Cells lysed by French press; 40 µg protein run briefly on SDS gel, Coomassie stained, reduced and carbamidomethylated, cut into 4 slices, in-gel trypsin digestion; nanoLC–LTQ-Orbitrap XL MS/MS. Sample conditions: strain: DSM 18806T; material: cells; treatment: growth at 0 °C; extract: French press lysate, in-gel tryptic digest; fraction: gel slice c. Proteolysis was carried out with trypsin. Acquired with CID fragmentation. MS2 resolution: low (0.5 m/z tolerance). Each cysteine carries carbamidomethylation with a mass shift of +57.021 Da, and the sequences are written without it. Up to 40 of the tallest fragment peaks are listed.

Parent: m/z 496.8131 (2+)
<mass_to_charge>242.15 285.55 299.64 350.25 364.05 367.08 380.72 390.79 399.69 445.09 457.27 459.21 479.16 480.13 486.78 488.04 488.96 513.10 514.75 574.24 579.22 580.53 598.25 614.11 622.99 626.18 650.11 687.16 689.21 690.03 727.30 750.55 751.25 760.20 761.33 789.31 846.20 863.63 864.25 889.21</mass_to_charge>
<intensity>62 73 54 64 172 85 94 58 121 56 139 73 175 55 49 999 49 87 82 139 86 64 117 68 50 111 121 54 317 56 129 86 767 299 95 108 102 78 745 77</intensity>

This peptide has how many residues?
9 residues in total.

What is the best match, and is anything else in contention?
#1 KLTAVIYGK	very high, 99%

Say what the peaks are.
b(2)	242.15
y(3)	367.08
b(5)	513.10
y(5)	579.22
a(6)	598.25
b(6)	626.18
y(6)	650.11
y(7)	751.25
b(7)	789.31
b(8)	846.20
y(8)	864.25

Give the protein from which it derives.
Large ribosomal subunit protein bL25 (rplY, A0A2T5IE17), residues 24 to 32.

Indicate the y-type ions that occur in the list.
y3, y5, y6, y7 and y8.

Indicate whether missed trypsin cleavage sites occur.
Yes, 1; the enzyme did not cut after K1.

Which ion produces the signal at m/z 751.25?
At m/z 751.25: y(7), corresponding to the last 7 residues (TAVIYGK), charge 1+.